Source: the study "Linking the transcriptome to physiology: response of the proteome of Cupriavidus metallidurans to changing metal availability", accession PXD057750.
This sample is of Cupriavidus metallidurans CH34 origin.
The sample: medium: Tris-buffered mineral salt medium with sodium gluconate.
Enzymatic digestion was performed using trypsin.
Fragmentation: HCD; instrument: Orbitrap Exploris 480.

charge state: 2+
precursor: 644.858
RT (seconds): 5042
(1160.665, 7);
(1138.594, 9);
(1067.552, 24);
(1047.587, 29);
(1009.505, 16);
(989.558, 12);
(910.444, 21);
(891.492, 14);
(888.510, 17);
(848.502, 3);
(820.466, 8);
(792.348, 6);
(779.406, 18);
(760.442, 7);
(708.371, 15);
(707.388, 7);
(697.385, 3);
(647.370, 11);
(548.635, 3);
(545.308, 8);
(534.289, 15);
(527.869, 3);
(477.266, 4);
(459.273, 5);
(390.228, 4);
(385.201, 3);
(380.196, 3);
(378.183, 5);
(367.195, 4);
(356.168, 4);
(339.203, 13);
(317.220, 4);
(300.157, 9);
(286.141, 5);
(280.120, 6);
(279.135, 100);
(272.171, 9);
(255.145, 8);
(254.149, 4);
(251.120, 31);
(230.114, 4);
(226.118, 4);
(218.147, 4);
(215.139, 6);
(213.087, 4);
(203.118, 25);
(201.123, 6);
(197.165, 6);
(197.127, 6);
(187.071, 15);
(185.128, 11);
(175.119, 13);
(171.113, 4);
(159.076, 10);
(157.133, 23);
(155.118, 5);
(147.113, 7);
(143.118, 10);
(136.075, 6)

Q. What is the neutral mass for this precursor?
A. A neutral mass of 1287.701 Da follows from (m/z − 1.00728) × 2.

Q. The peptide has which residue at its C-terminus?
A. Lysine, symbol K.

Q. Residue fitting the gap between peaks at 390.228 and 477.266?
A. Gap: 87.038 | Match: serine (S) | Residue mass: 87.032

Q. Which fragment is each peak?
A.
| m/z | ion |
|---|---|
| 147.113 | y1 +K |
| 218.147 | y2 +A |
| 390.228 | y4 +TA |
| 477.266 | y5 +S |
| 534.289 | y6 +G |
| 647.370 | y7 +L |
| 888.510 | y10 +GAL |
| 989.558 | y11 +T |
| 187.071 | b2 +DA |
| 300.157 | b3 +L |
| 201.123 | y2-NH3 |
| 159.076 | a2 |

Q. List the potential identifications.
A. DALTGALLGSTAAK
Match probability: 0.99
Looks chimeric with: FMVMAYSSVPR, 2+, precursor 644.31. Ions: y1 175.119, y2 272.171, b3 378.183, y7 779.406, y8 910.444, y9 1009.505